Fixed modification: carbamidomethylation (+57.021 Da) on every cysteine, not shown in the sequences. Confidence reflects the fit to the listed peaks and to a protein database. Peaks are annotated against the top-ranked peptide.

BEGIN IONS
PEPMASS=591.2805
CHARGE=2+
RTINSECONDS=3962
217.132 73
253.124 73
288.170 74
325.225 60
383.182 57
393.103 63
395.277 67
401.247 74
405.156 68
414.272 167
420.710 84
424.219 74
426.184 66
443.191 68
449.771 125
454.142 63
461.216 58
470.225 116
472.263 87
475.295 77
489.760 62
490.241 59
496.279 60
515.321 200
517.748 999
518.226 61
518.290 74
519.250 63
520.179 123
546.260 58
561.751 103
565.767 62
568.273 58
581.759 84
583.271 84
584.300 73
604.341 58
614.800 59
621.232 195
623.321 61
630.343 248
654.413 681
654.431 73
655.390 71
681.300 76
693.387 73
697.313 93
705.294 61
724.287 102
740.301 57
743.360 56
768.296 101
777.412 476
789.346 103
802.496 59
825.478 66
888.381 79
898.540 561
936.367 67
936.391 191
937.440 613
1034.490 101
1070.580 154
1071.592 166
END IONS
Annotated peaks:
ion	m/z
a2	217.132
b3	405.156
y4	414.272
y5	515.321
y9(2+)	517.748
int(PCFDT)	621.232
y6	630.343
a6	740.301
b6	768.296
y7	777.412
b8	936.391
y8	937.440
y9	1034.490
Call: FPCFDTPAVK - firm
Calculated mass: 1180.5587 Da
Error: -10.3 ppm
Cleavages seen: 7 of 9
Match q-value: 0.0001
Order taken from the database: P7-A8, V9-K10

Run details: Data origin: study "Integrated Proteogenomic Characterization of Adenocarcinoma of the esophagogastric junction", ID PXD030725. Organism: Homo sapiens. Proteomic and phosphoproteomic profiling of esophagogastric junction adenocarcinoma tumors and paired normal adjacent tissues from patients. The design supports tumor versus normal adjacent tissue comparisons and comparison of proteomic subtypes among tumors. The sample: material: esophagogastric junction tissue. The enzyme used for digestion was trypsin. Spectra were acquired on autoflex.